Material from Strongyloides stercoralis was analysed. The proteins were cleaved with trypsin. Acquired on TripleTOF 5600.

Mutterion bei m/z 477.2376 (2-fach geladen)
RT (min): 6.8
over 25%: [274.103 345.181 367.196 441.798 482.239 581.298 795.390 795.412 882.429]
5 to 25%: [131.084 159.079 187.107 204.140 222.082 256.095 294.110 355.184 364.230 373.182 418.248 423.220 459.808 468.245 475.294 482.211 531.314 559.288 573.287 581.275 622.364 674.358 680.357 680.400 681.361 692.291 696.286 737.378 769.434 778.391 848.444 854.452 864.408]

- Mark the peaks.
  367.20,y3
581.30,y5
680.36,y6
795.39,y7
882.43,y8
159.08,b2
274.10,b3
187.11,y2-NH3
864.41,y8-H2O
256.10,b3-H2O
131.08,a2

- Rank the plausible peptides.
  ASDVVDYGK, probability 0.99

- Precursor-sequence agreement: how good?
  Theory gives m/z 477.2324; the error is then +11.0 ppm.

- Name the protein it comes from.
  Alpha/beta hydrolase fold-3 domain-containing protein (A0AAF5D0D7), residues 520 to 528; number of other genes with the same peptide: 2.